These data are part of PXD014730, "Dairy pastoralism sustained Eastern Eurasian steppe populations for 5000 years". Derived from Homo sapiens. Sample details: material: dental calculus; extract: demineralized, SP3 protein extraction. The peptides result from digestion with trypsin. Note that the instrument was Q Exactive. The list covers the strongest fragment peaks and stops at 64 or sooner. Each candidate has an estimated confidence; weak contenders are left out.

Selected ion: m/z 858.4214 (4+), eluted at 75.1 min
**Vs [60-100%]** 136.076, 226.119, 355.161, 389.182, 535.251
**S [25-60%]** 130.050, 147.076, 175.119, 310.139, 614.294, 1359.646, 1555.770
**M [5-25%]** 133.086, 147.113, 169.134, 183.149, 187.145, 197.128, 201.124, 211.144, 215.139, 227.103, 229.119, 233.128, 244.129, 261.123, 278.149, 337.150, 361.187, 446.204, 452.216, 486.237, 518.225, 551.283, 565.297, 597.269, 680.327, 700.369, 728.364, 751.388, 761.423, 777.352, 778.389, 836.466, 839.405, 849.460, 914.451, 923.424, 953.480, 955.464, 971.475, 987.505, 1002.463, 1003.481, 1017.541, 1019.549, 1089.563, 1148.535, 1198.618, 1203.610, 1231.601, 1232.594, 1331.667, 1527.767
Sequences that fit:
1. IGRFGYGYGPYQPVPEQPLYPQPYQPQYQ - 90%
Modifications: none
Mass error: +3.1 ppm
Share of listed intensity explained: 61%
Bonds covered: 11 of 28
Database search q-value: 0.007
Protein: Statherin (STATH, P02808)
Protein positions: 30-58
Taxon: Homo sapiens
Precursor neutral mass: 3429.656 Da
Cleavage: one end was not made by the enzyme
Order not shown by the fragments: I1-G7, P10-Q12, P13-V14, P15-Q17, P18-Y20, P21-Q22, P23-Q25, P26-Q27
Ion assignments: 130.05 y1-NH3, 136.08 imm. Y, 147.08 y1, 310.14 y2, 337.15 internal-PEQ-H2O, 355.16 internal-PEQ, 389.18 internal-PYQ, 446.20 internal-GPYQ, 452.22 internal-PEQP, 486.24 b9++, 518.23 y4-NH3, 535.25 y4, 551.28 internal-PVPEQ, 565.30 internal-PEQPL, 614.29 internal-PQPYQ, 680.33 b12++, 728.36 internal-PEQPLY, 751.39 b7, 777.35 internal-PYQPQY, 778.39 b14++, 914.45 b8, 923.42 y7, 955.46 b17++, 971.48 b9, 1148.54 y9, 1359.65 b12, 1527.77 a14, 1555.77 b14